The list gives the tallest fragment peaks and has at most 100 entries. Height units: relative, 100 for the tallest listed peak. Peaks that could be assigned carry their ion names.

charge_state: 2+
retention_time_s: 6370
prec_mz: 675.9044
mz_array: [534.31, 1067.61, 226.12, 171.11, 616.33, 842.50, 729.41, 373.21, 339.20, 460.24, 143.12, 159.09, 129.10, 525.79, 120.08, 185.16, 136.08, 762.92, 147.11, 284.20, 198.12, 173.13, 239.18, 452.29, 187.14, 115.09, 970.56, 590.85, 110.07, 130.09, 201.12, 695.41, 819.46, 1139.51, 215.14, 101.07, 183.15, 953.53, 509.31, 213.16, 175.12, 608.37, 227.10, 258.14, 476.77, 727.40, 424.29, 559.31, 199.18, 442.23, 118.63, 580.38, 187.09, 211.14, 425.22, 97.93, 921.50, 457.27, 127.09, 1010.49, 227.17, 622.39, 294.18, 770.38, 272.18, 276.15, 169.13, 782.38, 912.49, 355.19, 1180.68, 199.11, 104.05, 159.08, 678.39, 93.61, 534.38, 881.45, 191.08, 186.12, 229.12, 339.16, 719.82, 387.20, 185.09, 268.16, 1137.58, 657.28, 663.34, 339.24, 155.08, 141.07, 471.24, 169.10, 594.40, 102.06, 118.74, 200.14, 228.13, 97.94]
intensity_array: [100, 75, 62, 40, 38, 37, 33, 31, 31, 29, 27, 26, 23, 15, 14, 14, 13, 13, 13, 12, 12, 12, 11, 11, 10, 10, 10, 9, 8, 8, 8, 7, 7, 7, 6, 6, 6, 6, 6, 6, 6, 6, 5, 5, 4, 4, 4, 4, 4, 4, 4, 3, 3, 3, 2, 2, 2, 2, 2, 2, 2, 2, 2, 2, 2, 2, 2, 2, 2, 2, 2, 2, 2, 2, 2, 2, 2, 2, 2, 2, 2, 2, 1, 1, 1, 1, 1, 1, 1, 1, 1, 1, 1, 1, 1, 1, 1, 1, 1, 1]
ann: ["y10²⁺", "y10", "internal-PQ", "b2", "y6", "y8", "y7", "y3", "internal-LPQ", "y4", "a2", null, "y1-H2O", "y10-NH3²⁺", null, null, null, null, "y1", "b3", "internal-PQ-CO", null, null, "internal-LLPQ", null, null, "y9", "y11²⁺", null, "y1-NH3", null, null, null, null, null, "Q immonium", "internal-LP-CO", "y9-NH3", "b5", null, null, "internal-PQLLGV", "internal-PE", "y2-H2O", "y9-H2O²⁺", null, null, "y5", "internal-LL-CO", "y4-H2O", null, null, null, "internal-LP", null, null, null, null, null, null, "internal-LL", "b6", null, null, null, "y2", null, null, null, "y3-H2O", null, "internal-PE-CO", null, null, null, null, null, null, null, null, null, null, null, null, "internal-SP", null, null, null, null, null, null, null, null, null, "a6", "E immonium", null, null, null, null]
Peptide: GLLPQLLGVSPEK [99%]
PTMs: none | Monoisotopic mass: 1349.7919 Da | Mass error: +1.8 ppm | Cleavages seen: 11 of 12 | Species: Nematostella vectensis | Neutral mass: 1349.794 Da | Order not fixed by the main ion series: G1-L2

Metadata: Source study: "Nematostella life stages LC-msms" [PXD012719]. Sample: Nematostella vectensis. The proteins underwent trypsin digestion. Run on Q Exactive, fragmented with HCD.